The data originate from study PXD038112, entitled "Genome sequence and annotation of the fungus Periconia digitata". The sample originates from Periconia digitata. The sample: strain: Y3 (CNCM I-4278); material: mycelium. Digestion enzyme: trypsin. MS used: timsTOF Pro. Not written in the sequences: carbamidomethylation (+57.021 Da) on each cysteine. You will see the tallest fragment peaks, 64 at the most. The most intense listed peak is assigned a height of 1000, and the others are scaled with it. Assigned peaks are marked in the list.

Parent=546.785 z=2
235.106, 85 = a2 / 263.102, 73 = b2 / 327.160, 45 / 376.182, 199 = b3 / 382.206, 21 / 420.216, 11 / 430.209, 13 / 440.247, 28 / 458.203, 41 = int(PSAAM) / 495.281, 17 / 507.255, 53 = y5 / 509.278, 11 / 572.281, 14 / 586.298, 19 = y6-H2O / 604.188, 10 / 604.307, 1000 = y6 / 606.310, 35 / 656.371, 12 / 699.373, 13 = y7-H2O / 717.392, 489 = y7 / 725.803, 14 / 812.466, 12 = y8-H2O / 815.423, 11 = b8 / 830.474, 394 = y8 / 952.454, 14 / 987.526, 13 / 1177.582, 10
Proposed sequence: DFLLPSAAMK (high)
Chemical formula: C50H81N11O14S
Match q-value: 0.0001
Species: Periconia digitata
Neutral mass: 1091.555 Da
Residues the ladder does not order: D1-F2, S6-A8, M9-K10